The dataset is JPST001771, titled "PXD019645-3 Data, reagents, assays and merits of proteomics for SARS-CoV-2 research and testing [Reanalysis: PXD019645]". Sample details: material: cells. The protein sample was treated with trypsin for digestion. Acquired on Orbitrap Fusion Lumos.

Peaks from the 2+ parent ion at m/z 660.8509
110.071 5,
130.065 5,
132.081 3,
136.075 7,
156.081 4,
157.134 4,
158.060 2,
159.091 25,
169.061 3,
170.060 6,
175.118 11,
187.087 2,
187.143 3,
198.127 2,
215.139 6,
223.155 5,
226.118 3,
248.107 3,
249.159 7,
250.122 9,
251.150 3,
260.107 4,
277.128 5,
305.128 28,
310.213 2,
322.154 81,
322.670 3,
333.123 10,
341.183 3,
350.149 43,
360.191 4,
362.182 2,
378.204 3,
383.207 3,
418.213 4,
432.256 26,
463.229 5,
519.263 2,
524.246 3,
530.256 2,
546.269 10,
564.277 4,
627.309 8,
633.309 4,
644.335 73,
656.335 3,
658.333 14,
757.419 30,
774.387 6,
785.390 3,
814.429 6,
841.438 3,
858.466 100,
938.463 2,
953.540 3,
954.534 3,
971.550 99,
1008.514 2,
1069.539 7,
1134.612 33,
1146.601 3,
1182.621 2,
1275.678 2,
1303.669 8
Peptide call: WYITLPDKER
P(correct): 0.99
PTMs: none
Calculated monoisotopic mass: 1319.6874 Da
Error: -0.1 ppm
Explained intensity: 75%
Bond coverage: 7 of 9
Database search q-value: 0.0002
Observed mass: 1319.687 Da
Fragment annotation:
110.071 5 <unassigned>,
130.065 5 <unassigned>,
132.081 3 <unassigned>,
136.075 7 <immonium Y>,
156.081 4 <unassigned>,
157.134 4 <unassigned>,
158.060 2 <unassigned>,
159.091 25 <immonium W>,
169.061 3 <unassigned>,
170.060 6 <unassigned>,
175.118 11 <y1>,
187.087 2 <unassigned>,
187.143 3 <internal IT-CO>,
198.127 2 <unassigned>,
215.139 6 <internal IT>,
223.155 5 <unassigned>,
226.118 3 <unassigned>,
248.107 3 <unassigned>,
249.159 7 <unassigned>,
250.122 9 <unassigned>,
251.150 3 <unassigned>,
260.107 4 <unassigned>,
277.128 5 <unassigned>,
305.128 28 <unassigned>,
310.213 2 <unassigned>,
322.154 81 <a2>,
322.670 3 <y5^2>,
333.123 10 <unassigned>,
341.183 3 <internal PDK>,
350.149 43 <b2>,
360.191 4 <internal YIT-H2O>,
362.182 2 <unassigned>,
378.204 3 <internal YIT>,
383.207 3 <unassigned>,
418.213 4 <unassigned>,
432.256 26 <y3>,
463.229 5 <b3>,
519.263 2 <unassigned>,
524.246 3 <unassigned>,
530.256 2 <y4-NH3>,
546.269 10 <b4-H2O>,
564.277 4 <b4>,
627.309 8 <y5-NH3>,
633.309 4 <unassigned>,
644.335 73 <y5>,
656.335 3 <unassigned>,
658.333 14 <unassigned>,
757.419 30 <y6>,
774.387 6 <unassigned>,
785.390 3 <unassigned>,
814.429 6 <unassigned>,
841.438 3 <y7-NH3>,
858.466 100 <y7>,
938.463 2 <unassigned>,
953.540 3 <y8-H2O>,
954.534 3 <unassigned>,
971.550 99 <y8>,
1008.514 2 <unassigned>,
1069.539 7 <unassigned>,
1134.612 33 <y9>,
1146.601 3 <unassigned>,
1182.621 2 <unassigned>,
1275.678 2 <unassigned>,
1303.669 8 <unassigned>